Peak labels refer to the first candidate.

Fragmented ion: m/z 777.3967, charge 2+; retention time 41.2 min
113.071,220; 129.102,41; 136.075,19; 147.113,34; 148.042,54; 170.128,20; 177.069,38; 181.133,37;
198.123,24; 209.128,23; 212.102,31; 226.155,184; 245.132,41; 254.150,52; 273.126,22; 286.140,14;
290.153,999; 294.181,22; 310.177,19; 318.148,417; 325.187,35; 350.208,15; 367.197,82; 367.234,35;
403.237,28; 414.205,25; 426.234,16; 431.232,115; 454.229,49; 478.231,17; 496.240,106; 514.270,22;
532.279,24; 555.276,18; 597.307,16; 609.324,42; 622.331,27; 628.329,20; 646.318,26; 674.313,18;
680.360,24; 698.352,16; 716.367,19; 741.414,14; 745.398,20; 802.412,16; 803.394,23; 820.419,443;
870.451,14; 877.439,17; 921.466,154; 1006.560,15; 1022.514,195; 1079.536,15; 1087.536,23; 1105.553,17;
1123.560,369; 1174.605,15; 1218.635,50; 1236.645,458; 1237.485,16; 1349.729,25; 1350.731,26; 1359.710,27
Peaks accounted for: 129.102 (y1-H2O), 136.075 (immonium Y), 147.113 (y1), 177.069 (a1), 212.102 (internal-PN), 254.150 (b2-CH4SO), 290.153 (a2), 310.177 (y2), 318.148 (b2), 325.187 (internal-PNI), 367.197 (y3), 367.234 (b3-CH4SO), 403.237 (a3), 426.234 (internal-TPNI), 431.232 (b3), 454.229 (internal-PNIE), 478.231 (y4-H2O), 496.240 (y4), 514.270 (b4-H2O), 532.279 (b4), 609.324 (y5), 674.313 (internal-PNIEGY), 716.367 (b6-H2O), 745.398 (p-CH4SO^2), 802.412 (y7-H2O), 803.394 (y7-NH3), 820.419 (y7), 921.466 (y8), 1022.514 (y9), 1105.553 (y10-H2O), 1123.560 (y10), 1218.635 (y11-H2O), 1236.645 (y11), 1349.729 (y12), 1350.731 (y12 iso1)
Ranking:
1. (+57.02)-M(+15.99)ILTTTPNIEGYK - 85%
Molecular formula: C68H112N16O23S
Theoretical neutral mass: 1552.7807 Da
Precursor mass error: -1.2 ppm
Share of listed intensity explained: 80%
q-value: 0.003
Observed mass: 1552.779 Da
Residues whose order the peaks leave open: P7-N8

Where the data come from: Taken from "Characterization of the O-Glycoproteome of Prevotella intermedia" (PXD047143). The sample was taken from Prevotella intermedia ATCC 25611 = DSM 20706. Recorded for this sample: strain: ATCC 25611. The peptides result from digestion with trypsin. Acquisition was done on Orbitrap Fusion Lumos.